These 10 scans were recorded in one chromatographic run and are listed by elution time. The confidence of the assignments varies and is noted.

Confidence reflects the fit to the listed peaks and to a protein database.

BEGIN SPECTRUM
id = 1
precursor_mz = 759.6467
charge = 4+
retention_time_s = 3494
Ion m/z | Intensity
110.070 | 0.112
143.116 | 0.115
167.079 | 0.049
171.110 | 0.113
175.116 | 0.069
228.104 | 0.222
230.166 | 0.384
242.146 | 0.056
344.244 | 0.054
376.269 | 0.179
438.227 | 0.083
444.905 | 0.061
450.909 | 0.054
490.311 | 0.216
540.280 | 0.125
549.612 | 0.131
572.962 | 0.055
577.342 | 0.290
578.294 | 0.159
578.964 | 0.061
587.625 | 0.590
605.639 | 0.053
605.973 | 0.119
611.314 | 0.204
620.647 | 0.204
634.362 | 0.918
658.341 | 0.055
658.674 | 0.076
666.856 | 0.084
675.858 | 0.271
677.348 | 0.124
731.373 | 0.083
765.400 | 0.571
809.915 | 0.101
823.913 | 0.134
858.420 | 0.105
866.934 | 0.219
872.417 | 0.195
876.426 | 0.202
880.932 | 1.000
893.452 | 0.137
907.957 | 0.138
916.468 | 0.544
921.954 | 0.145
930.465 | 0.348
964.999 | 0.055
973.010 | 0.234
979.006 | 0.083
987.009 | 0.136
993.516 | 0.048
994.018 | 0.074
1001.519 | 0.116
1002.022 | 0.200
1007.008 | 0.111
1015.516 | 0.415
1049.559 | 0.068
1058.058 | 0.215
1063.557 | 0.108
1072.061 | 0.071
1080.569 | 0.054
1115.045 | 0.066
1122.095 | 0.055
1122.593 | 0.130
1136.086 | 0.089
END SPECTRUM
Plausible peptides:
1. (tmt)-RGFSEEQLRQ(deam)GQNVIGLQMGSNK(tmt) (0.75)
2. (tmt)-RGFSEEQ(deam)LRQGQNVIGLQMGSNK(tmt) (0.10)
3. (tmt)-RGFSEEQLRQGQ(deam)NVIGLQMGSNK(tmt) (0.05)
Localization is not certain.
Ion assignments for the first candidate:
376.269	y1 +K(tmt)
490.311	y2 +N
577.342	y3 +S
634.362	y4 +G
765.400	y5 +M
893.452	y6 +Q
1063.557	y8 +GL
666.856	b9++
444.905	b9+++
731.373	b10++ +Q(deam)
823.913	b12++ +GQ
549.612	b12+++
880.932	b13++ +N
587.625	b13+++
930.465	b14++ +V
620.647	b14+++
987.009	b15++ +I
658.341	b15+++
1015.516	b16++ +G
677.348	b16+++
1072.061	b17++ +L
1136.086	b18++ +Q
876.426	y6-NH3
438.227	y6-H2O++
872.417	b13-NH3++
921.954	b14-NH3++
1007.008	b16-NH3++
143.116	internal-IG-CO
171.110	internal-IG
242.146	internal-QL
230.166	whole tag
658.674	b15+++ isotope

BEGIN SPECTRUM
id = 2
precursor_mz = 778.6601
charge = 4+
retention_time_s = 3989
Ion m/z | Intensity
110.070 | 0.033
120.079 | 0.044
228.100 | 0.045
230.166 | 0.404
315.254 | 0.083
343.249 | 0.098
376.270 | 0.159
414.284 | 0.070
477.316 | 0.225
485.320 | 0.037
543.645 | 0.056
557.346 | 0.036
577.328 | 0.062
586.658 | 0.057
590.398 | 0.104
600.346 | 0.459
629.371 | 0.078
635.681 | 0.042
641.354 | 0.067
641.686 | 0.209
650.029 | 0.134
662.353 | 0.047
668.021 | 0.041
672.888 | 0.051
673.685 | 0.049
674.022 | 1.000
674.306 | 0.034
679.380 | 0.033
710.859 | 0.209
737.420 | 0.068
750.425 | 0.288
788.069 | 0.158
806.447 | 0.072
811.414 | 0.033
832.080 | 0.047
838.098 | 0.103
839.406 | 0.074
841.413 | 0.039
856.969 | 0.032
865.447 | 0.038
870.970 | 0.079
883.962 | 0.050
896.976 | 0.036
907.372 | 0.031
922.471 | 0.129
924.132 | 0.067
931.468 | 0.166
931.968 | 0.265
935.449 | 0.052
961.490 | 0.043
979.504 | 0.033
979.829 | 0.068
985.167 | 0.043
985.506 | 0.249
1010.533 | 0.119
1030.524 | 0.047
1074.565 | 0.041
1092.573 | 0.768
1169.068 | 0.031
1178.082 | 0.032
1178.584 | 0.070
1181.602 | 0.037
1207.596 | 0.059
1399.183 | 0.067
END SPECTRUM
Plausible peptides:
1. (tmt)-LAADVGK(tmt)GSSQREFN(deam)GLGDC(cam)LTK(tmt) (0.99)
Modifications: a TMT 6/10/11-plex tag on the N-terminus, a TMT 6/10/11-plex tag on K7, deamidation on N15, carbamidomethylation on C20 and a TMT 6/10/11-plex tag on K23 | Intensity explained: 66% | Order not shown by the fragments: V5-K7, G8-S9, Q11-R12, G16-L17
Ion assignments:
376.270	y1 +K(tmt)
477.316	y2 +T
590.398	y3 +L
750.425	y4 +C(cam)
865.447	y5 +D
922.471	y6 +G
1092.573	y8 +GL
1207.596	y9 +N(deam)
838.098	y19+++
343.249	b1 +(tmt)-L
414.284	b2 +A
485.320	b3 +A
600.346	b4 +D
557.346	b7++ +VGK(tmt)
629.371	b9++ +GS
672.888	b10++ +S
543.645	b12+++ +QR
586.658	b13+++ +E
635.681	b14+++ +F
1010.533	b15++ +N(deam)
674.022	b15+++
1181.602	b19++
788.069	b19+++
841.413	b20+++ +C(cam)
1074.565	y8-H2O
806.447	b12-NH3++
870.970	b13-NH3++
1030.524	b16-NH3++
315.254	a1
120.079	imm. F
230.166	whole tag

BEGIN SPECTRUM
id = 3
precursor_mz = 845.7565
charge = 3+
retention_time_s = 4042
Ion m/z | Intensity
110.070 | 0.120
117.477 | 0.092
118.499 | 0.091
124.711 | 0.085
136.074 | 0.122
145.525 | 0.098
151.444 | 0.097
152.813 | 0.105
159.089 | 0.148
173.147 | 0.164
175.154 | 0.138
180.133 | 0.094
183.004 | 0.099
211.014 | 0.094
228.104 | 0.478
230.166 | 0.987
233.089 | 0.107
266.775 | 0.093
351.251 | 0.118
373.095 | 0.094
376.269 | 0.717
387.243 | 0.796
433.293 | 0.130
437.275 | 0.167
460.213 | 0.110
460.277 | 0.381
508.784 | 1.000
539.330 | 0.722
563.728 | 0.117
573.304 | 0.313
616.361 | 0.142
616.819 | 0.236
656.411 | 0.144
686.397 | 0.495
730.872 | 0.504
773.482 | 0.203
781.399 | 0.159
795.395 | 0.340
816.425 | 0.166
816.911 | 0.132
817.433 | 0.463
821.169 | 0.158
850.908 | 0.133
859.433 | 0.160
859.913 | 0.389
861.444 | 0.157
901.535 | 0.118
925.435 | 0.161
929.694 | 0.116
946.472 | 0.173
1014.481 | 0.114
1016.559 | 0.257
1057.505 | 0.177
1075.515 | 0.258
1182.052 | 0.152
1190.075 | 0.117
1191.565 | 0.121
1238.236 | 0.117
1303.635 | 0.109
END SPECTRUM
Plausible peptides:
1. (tmt)-AK(tmt)DQN(deam)ESLDEEMFYK(tmt) (0.98)
Modifications: a TMT 6/10/11-plex tag on the N-terminus, a TMT 6/10/11-plex tag on K2, deamidation on N5 and a TMT 6/10/11-plex tag on K15 | Intensity explained: 62% | Order not shown by the fragments: A1-D3, L8-D9
Ion assignments:
376.269	y1 +K(tmt)
539.330	y2 +Y
686.397	y3 +F
817.433	y4 +M
946.472	y5 +E
1075.515	y6 +E
773.482	b3 +(tmt)-AK(tmt)D
387.243	b3++
901.535	b4 +Q
1016.559	b5 +N(deam)
508.784	b5++
573.304	b6++ +E
616.819	b7++ +S
730.872	b9++ +LD
795.395	b10++ +E
859.913	b11++ +E
925.435	b12++ +M
1057.505	y6-H2O
850.908	b11-H2O++
136.074	imm. Y
230.166	whole tag

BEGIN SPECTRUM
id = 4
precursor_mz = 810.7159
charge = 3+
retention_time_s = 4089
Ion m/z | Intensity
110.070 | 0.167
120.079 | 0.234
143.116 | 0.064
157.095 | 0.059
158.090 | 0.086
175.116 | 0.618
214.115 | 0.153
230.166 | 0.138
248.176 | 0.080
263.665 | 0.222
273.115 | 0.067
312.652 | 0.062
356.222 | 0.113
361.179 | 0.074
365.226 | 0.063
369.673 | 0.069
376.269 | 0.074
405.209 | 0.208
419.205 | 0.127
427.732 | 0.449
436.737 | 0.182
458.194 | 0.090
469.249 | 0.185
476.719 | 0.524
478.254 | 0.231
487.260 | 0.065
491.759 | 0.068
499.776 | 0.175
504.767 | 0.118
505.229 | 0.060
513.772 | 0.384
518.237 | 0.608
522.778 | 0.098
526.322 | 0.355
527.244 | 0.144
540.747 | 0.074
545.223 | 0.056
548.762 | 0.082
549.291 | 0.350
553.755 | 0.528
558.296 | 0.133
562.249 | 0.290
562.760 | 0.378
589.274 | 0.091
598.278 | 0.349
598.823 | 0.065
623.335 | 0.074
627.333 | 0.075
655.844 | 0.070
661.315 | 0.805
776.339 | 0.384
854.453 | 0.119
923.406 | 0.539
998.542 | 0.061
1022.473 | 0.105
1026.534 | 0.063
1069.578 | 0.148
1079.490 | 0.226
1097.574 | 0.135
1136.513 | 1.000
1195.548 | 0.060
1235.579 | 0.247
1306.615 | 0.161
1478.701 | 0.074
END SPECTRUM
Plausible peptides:
1. (tmt)-RGT(ph)GGVDTAAVGGVFDVSNADR (0.98)
Modifications: a TMT 6/10/11-plex tag on the N-terminus and phosphorylation on T3 | Intensity explained: 83% | Order not shown by the fragments: R1-T3, S18-N19, A20-D21
Ion assignments:
175.116	y1 +R
361.179	y3 +AD
562.249	y5 +SN
661.315	y6 +V
776.339	y7 +D
923.406	y8 +F
1022.473	y9 +V
1079.490	y10 +G
1136.513	y11 +G
1235.579	y12 +V
1306.615	y13 +A
1478.701	y15 +TA
312.652	b3++ +(tmt)-RGT(ph)
369.673	b5++ +GG
419.205	b6++ +V
476.719	b7++ +D
527.244	b8++ +T
562.760	b9++ +A
1195.548	b10 +A
598.278	b10++
158.090	y1-NH3
273.115	y2-NH3
458.194	y4-NH3
545.223	y5-NH3
526.322	b3-H3PO4
263.665	b3-H3PO4++
854.453	b7-H3PO4
427.732	b7-H3PO4++
478.254	b8-H3PO4++
518.237	b8-H2O++
1026.534	b9-H3PO4
513.772	b9-H3PO4++
553.755	b9-H2O++
1097.574	b10-H3PO4
549.291	b10-H3PO4++
589.274	b10-H2O++
598.823	b11-H3PO4++
627.333	b12-H3PO4++
655.844	b13-H3PO4++
157.095	internal-GV
214.115	internal-GGV
120.079	imm. F
230.166	whole tag

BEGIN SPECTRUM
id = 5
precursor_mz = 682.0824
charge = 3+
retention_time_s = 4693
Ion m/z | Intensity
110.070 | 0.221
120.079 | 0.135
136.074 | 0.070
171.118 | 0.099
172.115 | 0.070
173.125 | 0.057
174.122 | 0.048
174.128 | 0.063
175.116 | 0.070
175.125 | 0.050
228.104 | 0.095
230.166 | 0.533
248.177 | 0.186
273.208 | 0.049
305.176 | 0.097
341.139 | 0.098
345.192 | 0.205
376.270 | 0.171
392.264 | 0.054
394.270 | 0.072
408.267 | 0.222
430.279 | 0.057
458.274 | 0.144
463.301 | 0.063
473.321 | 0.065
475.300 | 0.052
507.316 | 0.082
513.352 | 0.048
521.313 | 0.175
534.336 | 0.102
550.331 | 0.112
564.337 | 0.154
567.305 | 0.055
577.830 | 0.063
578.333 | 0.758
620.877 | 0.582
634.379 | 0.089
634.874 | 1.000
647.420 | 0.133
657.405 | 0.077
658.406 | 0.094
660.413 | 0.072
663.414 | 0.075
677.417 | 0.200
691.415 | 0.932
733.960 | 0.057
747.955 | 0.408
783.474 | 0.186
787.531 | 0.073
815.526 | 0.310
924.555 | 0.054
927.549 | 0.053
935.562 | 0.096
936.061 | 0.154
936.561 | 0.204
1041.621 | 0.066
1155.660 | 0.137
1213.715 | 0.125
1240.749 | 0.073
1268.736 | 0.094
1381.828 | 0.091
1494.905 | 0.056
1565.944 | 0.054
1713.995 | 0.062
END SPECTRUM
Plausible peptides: no reliable match

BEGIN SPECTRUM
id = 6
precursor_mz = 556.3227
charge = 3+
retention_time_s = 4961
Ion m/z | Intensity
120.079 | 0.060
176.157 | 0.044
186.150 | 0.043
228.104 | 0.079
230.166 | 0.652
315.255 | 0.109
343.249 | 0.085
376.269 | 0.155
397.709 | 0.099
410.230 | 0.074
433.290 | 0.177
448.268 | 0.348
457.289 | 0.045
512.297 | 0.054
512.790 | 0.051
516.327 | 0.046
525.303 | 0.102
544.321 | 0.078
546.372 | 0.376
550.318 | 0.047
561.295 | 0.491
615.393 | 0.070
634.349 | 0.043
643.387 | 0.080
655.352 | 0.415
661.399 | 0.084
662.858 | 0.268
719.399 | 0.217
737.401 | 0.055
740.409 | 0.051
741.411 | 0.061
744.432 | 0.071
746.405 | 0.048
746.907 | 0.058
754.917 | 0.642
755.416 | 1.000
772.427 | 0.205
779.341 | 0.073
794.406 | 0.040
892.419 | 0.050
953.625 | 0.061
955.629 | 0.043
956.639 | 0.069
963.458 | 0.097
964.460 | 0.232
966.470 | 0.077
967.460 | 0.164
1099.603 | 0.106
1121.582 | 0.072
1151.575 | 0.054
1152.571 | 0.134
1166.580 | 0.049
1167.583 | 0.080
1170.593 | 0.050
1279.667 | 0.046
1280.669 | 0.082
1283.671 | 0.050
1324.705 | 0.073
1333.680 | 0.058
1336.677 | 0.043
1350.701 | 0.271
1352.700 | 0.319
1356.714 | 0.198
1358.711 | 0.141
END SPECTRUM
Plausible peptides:
1. (tmt)-LGGSVELVDIGK(tmt) + a sodium ion in place of a proton (+21.982 Da) (site open) (0.90)
Ion assignments:
376.269	y1 +K(tmt)
433.290	y2 +G
546.372	y3 +I
448.268	y6++ +LVD(na)
512.790	y7++ +E
634.349	y10++ +GSV
1324.705	y11 +G
662.858	y11++
343.249	b1 +(tmt)-L
457.289	b3 +GG
544.321	b4 +S
643.387	b5 +V
772.427	b6 +E
1121.582	b9 +LVD(na)
315.255	a1
516.327	a4
615.393	a5
744.432	a6
550.318	p-H2O+++
230.166	whole tag

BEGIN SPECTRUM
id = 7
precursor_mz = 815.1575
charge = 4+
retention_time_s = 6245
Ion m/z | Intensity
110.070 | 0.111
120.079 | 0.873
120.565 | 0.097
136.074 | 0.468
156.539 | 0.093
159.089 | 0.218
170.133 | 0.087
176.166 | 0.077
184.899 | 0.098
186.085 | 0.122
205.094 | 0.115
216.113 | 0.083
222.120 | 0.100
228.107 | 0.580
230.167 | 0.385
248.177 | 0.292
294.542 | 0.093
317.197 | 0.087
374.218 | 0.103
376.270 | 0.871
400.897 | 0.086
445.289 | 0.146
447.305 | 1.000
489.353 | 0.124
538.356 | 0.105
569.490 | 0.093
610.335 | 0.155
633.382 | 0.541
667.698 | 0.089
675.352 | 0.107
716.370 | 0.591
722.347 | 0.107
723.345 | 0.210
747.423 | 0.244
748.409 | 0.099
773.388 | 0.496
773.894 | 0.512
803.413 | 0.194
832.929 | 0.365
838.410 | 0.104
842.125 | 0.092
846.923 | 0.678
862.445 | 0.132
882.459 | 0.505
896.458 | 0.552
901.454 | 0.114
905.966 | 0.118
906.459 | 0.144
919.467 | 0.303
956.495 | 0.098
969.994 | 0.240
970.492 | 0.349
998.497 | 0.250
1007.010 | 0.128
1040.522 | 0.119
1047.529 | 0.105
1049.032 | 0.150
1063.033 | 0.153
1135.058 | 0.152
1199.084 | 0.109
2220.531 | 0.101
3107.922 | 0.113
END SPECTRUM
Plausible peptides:
1. (tmt)-SGPFGQIFRPDNFVFGQSGAGN(deam)NWAK(tmt) (0.75)
2. (tmt)-SGPFGQIFRPDNFVFGQSGAGNN(deam)WAK(tmt) (0.25)
Localization is not certain.
Ion assignments for the first candidate:
376.270	y1 +K(tmt)
447.305	y2 +A
633.382	y3 +W
747.423	y4 +N
862.445	y5 +N(deam)
919.467	y6 +G
1047.529	y8 +GA
317.197	b1 +(tmt)-S
374.218	b2 +G
675.352	b5 +PFG
803.413	b6 +Q
610.335	b9++ +IFR
716.370	b11++ +PD
773.388	b12++ +N
846.923	b13++ +F
896.458	b14++ +V
969.994	b15++ +F
998.497	b16++ +G
838.410	b13-NH3++
186.085	internal-GQ
205.094	internal-FG
120.079	imm. F
159.089	imm. W
230.167	whole tag
773.894	b12++ isotope
970.492	b15++ isotope

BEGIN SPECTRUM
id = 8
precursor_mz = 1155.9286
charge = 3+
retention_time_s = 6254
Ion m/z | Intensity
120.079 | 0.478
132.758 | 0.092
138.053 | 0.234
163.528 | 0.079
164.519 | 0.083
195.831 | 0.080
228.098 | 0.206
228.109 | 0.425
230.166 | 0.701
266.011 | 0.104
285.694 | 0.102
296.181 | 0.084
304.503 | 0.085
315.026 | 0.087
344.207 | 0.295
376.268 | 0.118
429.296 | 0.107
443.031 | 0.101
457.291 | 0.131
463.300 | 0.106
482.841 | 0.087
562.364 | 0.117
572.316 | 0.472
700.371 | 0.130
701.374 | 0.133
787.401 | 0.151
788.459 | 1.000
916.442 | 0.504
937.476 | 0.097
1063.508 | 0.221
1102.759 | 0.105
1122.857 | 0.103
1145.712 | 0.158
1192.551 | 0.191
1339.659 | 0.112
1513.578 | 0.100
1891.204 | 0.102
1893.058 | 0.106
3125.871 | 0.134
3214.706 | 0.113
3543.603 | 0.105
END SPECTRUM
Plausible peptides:
1. (tmt)-NIDQSEFEGFSFVNSEFLK(tmt)PEVK(tmt)S picked at isotope +1 (0.80)
2. (tmt)-NIDQSEFEGFSFVN(deam)SEFLK(tmt)PEVK(tmt)S (0.10)
A deamidated peptide is hard to tell from a heavier isotope of the unmodified one.
Ion assignments for the first candidate:
463.300	y2 +K(tmt)S
562.364	y3 +V
788.459	y5 +PE
1145.712	y6 +K(tmt)
344.207	b1 +(tmt)-N
457.291	b2 +I
572.316	b3 +D
700.371	b4 +Q
787.401	b5 +S
916.442	b6 +E
1063.508	b7 +F
1192.551	b8 +E
429.296	a2
120.079	imm. F
230.166	whole tag
701.374	b4 isotope

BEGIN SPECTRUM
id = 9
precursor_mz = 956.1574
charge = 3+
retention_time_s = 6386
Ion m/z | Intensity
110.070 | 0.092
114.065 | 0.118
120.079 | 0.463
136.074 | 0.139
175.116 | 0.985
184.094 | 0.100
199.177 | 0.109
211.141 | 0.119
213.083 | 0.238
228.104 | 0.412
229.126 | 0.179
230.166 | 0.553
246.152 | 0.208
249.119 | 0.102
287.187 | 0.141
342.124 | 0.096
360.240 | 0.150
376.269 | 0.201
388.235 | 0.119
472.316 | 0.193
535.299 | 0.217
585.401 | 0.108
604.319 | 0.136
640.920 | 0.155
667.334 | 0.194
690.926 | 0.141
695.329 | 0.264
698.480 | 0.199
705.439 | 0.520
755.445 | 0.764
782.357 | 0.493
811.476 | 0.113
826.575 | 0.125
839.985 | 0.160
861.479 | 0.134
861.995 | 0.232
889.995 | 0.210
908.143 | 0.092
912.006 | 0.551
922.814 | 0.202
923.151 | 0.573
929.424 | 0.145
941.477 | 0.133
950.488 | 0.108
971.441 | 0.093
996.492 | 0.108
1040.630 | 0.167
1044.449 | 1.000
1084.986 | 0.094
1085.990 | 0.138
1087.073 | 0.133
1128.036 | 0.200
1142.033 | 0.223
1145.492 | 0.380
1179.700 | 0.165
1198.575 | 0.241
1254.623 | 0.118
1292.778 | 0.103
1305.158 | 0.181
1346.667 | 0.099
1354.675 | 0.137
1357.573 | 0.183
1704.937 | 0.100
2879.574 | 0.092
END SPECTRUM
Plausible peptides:
1. (tmt)-GTFC(cam)SFDTPDEAIRNK(succ)LILIAR (0.85)
Modifications: a TMT 6/10/11-plex tag on the N-terminus, carbamidomethylation on C4 and succinylation on K16 | Intensity explained: 63% | Order not shown by the fragments: P9-D10, A12-R14, N15-K16
Ion assignments:
175.116	y1 +R
246.152	y2 +A
472.316	y4 +LI
585.401	y5 +I
698.480	y6 +L
1040.630	y8 +NK(succ)
690.926	y11++ +AIR
755.445	y12++ +E
861.479	y14++ +PD
912.006	y15++ +T
287.187	b1 +(tmt)-G
388.235	b2 +T
535.299	b3 +F
695.329	b4 +C(cam)
782.357	b5 +S
929.424	b6 +F
1044.449	b7 +D
1145.492	b8 +T
1357.573	b10 +PD
1084.986	b16++
1254.623	b19++ +LIL
1346.667	b21++ +IA
229.126	y2-NH3
1179.700	y9-NH3
1292.778	y10-NH3
1704.937	y14-NH3
360.240	a2
667.334	a4
950.488	p-NH3+++
213.083	internal-PD
249.119	internal-TF
342.124	internal-PDE
120.079	imm. F
230.166	whole tag

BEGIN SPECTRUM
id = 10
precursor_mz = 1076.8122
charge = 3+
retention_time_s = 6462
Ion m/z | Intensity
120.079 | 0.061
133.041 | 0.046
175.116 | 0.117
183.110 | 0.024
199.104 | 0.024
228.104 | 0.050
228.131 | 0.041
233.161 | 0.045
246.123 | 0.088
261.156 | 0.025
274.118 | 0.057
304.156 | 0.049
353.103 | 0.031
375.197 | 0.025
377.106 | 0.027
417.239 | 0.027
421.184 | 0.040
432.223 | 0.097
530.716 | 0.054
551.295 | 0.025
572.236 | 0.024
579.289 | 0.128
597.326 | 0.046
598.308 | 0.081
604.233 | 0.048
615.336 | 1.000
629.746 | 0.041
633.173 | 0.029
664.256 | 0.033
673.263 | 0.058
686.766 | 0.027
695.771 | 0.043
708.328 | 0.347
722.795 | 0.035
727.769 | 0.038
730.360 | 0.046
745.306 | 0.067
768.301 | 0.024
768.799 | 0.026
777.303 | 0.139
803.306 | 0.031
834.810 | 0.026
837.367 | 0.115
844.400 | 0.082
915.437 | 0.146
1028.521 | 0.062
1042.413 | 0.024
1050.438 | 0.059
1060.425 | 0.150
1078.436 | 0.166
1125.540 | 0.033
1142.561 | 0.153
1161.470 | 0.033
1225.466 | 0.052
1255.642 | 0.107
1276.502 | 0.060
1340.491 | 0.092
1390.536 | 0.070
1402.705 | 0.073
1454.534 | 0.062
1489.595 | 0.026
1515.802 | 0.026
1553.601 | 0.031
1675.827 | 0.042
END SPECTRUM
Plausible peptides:
1. (tmt)-SDFEEN(-nh3)GSM(ox)DNVC(cam)LFLNLANDPTIER (0.70)
Ion assignments:
175.116	y1 +R
304.156	y2 +E
417.239	y3 +I
615.336	y5 +PT
730.360	y6 +D
844.400	y7 +N
915.437	y8 +A
1028.521	y9 +L
1142.561	y10 +N
1255.642	y11 +L
1402.705	y12 +F
1515.802	y13 +L
1675.827	y14 +C(cam)
432.223	b2 +(tmt)-SD
579.289	b3 +F
708.328	b4 +E
837.367	b5 +E
1078.436	b8 +N(-nh3)GS
1225.466	b9 +M(ox)
1340.491	b10 +D
1454.534	b11 +N
1553.601	b12 +V
597.326	y5-H2O
598.308	y5-NH3
1125.540	y10-NH3
1060.425	b8-H2O
1161.470	b9-CH4SO
1276.502	b10-CH4SO
1390.536	b11-CH4SO
1489.595	b12-CH4SO
551.295	a3
1050.438	a8
199.104	internal-PT
228.131	internal-LN
233.161	internal-LF-CO
246.123	internal-C(cam)L-CO
261.156	internal-LF
274.118	internal-C(cam)L
375.197	internal-FLN
377.106	internal-M(ox)DN
421.184	internal-C(cam)LF
120.079	imm. F
133.041	imm. C(cam)

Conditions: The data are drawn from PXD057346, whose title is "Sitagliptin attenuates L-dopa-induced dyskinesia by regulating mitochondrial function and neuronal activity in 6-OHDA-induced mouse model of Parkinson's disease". The sample comes from Mus musculus. Recorded for this sample: run type: fraction series; material: striatum; mixed conditions: vehicle + L-dopa and sitagliptin + L-dopa; fraction: fraction 05. Digest: trypsin. MS2 spectra: HCD, acquired on Orbitrap Exploris 240.